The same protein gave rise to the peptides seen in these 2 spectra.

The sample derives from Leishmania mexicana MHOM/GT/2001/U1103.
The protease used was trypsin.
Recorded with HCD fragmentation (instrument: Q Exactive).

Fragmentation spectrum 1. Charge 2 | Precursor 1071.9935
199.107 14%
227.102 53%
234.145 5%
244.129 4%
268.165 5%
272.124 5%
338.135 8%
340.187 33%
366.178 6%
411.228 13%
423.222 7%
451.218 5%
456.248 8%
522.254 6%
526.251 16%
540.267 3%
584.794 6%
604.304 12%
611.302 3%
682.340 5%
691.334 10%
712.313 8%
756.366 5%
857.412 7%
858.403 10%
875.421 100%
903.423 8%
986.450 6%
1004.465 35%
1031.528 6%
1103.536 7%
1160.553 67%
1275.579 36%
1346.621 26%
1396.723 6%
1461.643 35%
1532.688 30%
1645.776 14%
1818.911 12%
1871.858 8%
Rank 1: AAEPELADADGVEPSSGPTSSR
ID confidence: 99%
Other candidates: nothing close
Fragment assignments: 199.107 [internal PT]; 227.102 [internal EP]; 244.129 [a3+]; 272.124 [b3+]; 340.187 [internal PEL]; 526.251 [internal PELAD]; 604.304 [y6+]; 611.302 [b6+]; 682.340 [b7+]; 691.334 [y7+]; 857.412 [y9-H2O+]; 858.403 [y9-NH3+]; 875.421 [y9+]; 986.450 [y10-H2O+]; 1004.465 [y10+]; 1103.536 [y11+]; 1160.553 [y12+]; 1275.579 [y13+]; 1346.621 [y14+]; 1461.643 [y15+]; 1532.688 [y16+]; 1645.776 [y17+]; 1871.858 [y19+]

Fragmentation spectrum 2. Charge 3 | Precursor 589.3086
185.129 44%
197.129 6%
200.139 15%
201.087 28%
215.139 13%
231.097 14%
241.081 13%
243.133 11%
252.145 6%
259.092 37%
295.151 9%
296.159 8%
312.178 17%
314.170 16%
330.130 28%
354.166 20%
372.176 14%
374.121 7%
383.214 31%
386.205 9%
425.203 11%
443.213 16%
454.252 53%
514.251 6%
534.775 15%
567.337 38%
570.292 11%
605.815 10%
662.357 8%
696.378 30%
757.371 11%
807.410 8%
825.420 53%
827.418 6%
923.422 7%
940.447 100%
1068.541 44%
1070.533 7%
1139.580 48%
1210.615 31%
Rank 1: LAEELAAKDEELAAHR
ID confidence: 99%
Other candidates: nothing close
Fragment assignments: 185.129 [b2+]; 200.139 [internal AK]; 201.087 [internal AE]; 215.139 [internal EL-CO]; 231.097 [internal EE-CO]; 241.081 [internal EE-H2O]; 243.133 [internal EL]; 259.092 [internal EE]; 295.151 [y2-NH3+]; 296.159 [b3-H2O+]; 312.178 [y2+]; 314.170 [b3+]; 330.130 [internal AEE]; 354.166 [internal EEL-H2O]; 372.176 [internal EEL]; 374.121 [internal DEE]; 383.214 [y3+]; 386.205 [internal AAKD]; 425.203 [b4-H2O+]; 443.213 [b4+]; 454.252 [y4+]; 534.775 [y9++]; 567.337 [y5+]; 570.292 [y10++]; 605.815 [y11++]; 662.357 [y12++]; 696.378 [y6+]; 807.410 [y7-H2O+]; 825.420 [y7+]; 923.422 [y8-NH3+]; 940.447 [y8+]; 1068.541 [y9+]; 1070.533 [b10+]; 1139.580 [y10+]; 1210.615 [y11+]

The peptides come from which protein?
Flagellar attachment zone protein (LMXM_33_0680, E9B4N7).

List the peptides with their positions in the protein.
AAEPELADADGVEPSSGPTSSR (334-355), LAEELAAKDEELAAHR (444-459).

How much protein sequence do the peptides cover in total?
3% (38 of 1124 residues).